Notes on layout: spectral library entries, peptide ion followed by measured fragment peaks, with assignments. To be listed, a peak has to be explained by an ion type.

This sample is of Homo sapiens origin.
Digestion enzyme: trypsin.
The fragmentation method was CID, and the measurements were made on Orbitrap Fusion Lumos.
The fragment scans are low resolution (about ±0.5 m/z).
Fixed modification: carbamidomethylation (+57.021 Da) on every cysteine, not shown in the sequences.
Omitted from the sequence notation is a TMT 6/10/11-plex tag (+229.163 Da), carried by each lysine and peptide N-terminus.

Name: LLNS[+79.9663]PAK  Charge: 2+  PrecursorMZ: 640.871
[
* 315.2 -> 10 a1
* 343.2 -> 34 b1
* 376.3 -> 20 y1
* 428.3 -> 5 a2
* 456.3 -> 39 b2
* 457.2 -> 5 b2 13C
* 544.3 -> 100 y3
* 570.3 -> 20 b3
* 613.4 -> 15 y4-H3PO4
* 631.9 -> 36 prec-H2O++
* 727.3 -> 22 y5-H3PO4
]
Estimated confidence: 99%

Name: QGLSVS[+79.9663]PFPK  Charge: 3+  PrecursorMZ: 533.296
[
* 237.2 -> 25 y2++
* 359.2 -> 12 y1-NH3 or y4++
* 376.3 -> 13 y1
* 377.3 -> 3 y1 13C
* 392.2 -> 5 b6-H3PO4++
* 393.7 -> 4 y5-H3PO4++
* 440.8 -> 29 b7-H3PO4++
* 442.8 -> 12 y5++
* 443.4 -> 6 y6-H3PO4++
* 473.4 -> 100 y2
* 492.3 -> 5 y6++
* 514.2 -> 20 b8-H3PO4++
* 528.3 -> 13 b3
* 563.3 -> 19 b8++ or b9-H3PO4++
* 615.4 -> 11 b4
* 620.4 -> 14 y3
* 714.5 -> 18 b5
* 881.3 -> 6 b6
* 1125.5 -> 6 b8
]
Estimated confidence: 99%

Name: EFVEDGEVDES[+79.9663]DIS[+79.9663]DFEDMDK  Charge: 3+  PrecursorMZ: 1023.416
[
* 376.3 -> 61 y1
* 491.3 -> 49 y2
* 605.3 -> 33 b3
* 737.3 -> 84 y4
* 738.4 -> 36 y4 13C
* 866.4 -> 59 y5
* 919.0 -> 35 y13-H3PO4++
* 967.8 -> 47 y13++
* 1117.8 -> 76 b17-H3PO4++
* 1134.4 -> 100 b8
* 1166.4 -> 44 b17++
* 1240.9 -> 40 b19-H3PO4++
* 1295.5 -> 66 y8
* 1296.6 -> 45 y8 13C
* 1378.6 -> 32 b10
]
Estimated confidence: 99%

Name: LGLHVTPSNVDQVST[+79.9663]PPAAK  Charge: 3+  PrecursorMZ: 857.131
[
* 356.8 -> 15 y5++
* 376.2 -> 6 y1
* 615.3 -> 12 y4
* 624.5 -> 8 b10++
* 681.8 -> 9 b11++
* 712.3 -> 61 y5
* 713.3 -> 18 y5 13C
* 746.1 -> 39 b12++
* 749.4 -> 7 b5
* 795.6 -> 100 b13++
* 830.2 -> 10 b14-H2O++
* 839.1 -> 15 b14++
* 850.4 -> 4 b6
* 880.7 -> 47 b15-H3PO4++
* 920.3 -> 5 b15-H2O++
* 980.4 -> 13 y7
* 1097.9 -> 7 b19++
* 1362.8 -> 4 b11
* 1589.9 -> 3 b13
* 1759.9 -> 5 b15-H3PO4
* 1760.9 -> 5 b15-H3PO4 13C
]
Estimated confidence: 90%
Next best: LGLHVTPSNVDQVS[+79.9663]TPPAAK 5%